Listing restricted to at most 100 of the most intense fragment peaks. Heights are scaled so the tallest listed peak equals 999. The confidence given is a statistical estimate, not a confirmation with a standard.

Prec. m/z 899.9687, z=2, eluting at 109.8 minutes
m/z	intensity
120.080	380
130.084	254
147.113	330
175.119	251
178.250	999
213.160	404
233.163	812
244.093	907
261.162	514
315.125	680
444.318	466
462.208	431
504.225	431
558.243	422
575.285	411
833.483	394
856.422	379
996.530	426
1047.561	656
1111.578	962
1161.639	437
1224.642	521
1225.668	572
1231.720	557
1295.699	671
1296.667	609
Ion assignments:
120.080,imm. F
130.084,y1-NH3
147.113,y1
233.163,a2
244.093,int. NE
261.162,b2
444.318,y4
575.285,b5
833.483,y7
996.530,y8
1111.578,y9
1224.642,y10
1295.699,y11
Ranked matches:
1. IFNEAIDYLM[Oxidation]ELAIK, probability 0.99
PTMs: oxidation on M10
Calculated monoisotopic mass: 1797.9223 Da
Precursor error: +0.3 ppm
Matched intensity: 51%
Cleavages seen: 8 of 14
Observed mass: 1797.923 Da
Stretches of unproven order: I1-F2, N3-E4, L9-E11, L12-I14

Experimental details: Experimental condition: organism: Saccharomyces cerevisiae. Digestion was done with trypsin. Which fragmentation method? HCD.